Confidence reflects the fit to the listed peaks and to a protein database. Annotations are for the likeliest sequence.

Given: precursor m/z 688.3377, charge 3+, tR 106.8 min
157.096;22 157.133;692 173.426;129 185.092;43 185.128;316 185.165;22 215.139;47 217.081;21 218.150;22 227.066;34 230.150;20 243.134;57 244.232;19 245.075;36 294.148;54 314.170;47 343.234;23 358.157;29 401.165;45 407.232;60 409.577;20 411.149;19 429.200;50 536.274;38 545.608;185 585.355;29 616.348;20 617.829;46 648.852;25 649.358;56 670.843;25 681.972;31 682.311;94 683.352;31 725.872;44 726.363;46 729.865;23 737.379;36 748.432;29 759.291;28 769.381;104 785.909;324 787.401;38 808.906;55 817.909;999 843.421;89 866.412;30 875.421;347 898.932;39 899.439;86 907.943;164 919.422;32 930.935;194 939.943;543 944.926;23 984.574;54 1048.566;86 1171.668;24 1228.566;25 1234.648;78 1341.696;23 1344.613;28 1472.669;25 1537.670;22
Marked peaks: y2 +M(+15.99)K 294.148 | y3 +L 407.232 | y4 +E 536.274 | y5 +L 649.358 | y6 +V 748.432 | y9 +GDK 1048.566 | y10 +W 1234.648 | y10^2 617.829 | y12^2 +SE 725.872 | y13^2 +S 769.381 | y14^2 +P 817.909 | y15^2 +D 875.421 | y16^2 +E 939.943 | b2 +AL 185.128 | b3 +E 314.170 | b4 +D 429.200 | y2-64 230.150 | y3-64 343.234 | y9-64 984.574 | y13-64^2 737.379 | y14-64^2 785.909 | y14-18^2 808.906 | y15-64^2 843.421 | y15-18^2 866.412 | y16-64^2 907.943 | y16-18^2 930.935 | a2 157.133 | internal-PS-28 157.096 | internal-PS 185.092 | internal-LE-28 215.139 | internal-SE 217.081 | internal-ED-18 227.066 | internal-LE 243.134 | internal-ED 245.075 | internal-PSSE 401.165
Ranking:
- ALEDPSSEWGDKVLELM(+15.99)K (99%)
Elemental formula: C90H143N21O32S | Calculated mass: 2061.9929 Da | Precursor error: -0.8 ppm | Intensity explained: 81% | From protein: Elongation factor Tu (tuf, A0A3E2VS70) | Stretches of unproven order: A1-L2, S7-E8, G10-K12, M17-K18

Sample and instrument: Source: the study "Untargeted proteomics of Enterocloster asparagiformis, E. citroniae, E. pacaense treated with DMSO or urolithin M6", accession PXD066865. Sample conditions: material: cell lysate; treatment: vehicle (DMSO); time: 4 h. Enzyme used for proteolysis: trypsin. Measurements were performed with Orbitrap Fusion as the instrument.